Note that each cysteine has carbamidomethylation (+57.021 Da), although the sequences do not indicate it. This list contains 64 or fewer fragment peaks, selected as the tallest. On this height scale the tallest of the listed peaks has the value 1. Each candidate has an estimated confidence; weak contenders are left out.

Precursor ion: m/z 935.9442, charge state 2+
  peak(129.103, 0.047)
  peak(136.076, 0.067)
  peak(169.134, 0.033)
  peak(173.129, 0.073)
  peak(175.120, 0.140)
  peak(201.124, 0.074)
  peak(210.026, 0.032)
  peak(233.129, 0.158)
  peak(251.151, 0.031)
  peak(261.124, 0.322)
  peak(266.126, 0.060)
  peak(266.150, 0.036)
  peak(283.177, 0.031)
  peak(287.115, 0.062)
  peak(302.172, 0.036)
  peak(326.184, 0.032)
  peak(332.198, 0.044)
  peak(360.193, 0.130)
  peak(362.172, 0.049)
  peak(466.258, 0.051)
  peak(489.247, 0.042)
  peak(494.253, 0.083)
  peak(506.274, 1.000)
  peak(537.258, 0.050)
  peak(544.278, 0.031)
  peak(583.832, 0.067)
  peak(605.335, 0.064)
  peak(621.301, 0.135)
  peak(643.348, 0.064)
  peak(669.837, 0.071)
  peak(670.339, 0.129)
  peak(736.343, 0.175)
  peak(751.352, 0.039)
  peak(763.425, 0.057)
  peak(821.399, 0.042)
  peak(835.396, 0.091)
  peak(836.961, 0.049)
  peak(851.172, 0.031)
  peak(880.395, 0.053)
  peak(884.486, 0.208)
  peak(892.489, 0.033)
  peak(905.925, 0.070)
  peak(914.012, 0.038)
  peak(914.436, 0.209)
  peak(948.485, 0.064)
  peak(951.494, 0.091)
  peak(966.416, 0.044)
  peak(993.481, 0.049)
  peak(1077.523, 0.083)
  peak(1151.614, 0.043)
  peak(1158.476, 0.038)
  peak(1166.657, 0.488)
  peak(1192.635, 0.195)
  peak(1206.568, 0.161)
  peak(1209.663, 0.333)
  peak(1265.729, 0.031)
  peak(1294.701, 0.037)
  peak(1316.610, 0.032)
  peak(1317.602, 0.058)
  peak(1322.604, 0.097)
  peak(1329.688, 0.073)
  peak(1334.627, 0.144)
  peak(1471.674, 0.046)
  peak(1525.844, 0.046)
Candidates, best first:
1. [Carbamyl]-WGLHQEEIVDDPAYR, 0.90
Modifications: carbamylation on the N-terminus
Calculated monoisotopic mass: 1869.8646 Da
Precursor error: +5.0 ppm
Intensity explained: 37%
Bond coverage: 11 of 14
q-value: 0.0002
Protein: Haem-binding uptake Tiki superfamily ChaN domain-containing protein (NITINOP_0884, A0A0S4KN31)
Position in protein: 197-211
Protein's organism: Candidatus Nitrospira
Order not fixed by the main ion series: V9-D10, P12-Y14
Fragment ions: 175.120 [y1], 506.274 [y4], 621.301 [y5], 835.396 [y7], 948.485 [y8], 1077.523 [y9], 1206.568 [y10], 1334.627 [y11], 1471.674 [y12], 736.343 [y12^2], 821.399 [y14^2], 287.115 [b2], 537.258 [b4], 489.247 [y4-NH3], 1316.610 [y11-H2O], 1317.602 [y11-NH3], 136.076 [imm. Y]

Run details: Origin (species): Candidatus Nitrospira inopinata. Proteolysis was carried out with trypsin. The instrument was Q Exactive HF, and the fragmentation method was HCD.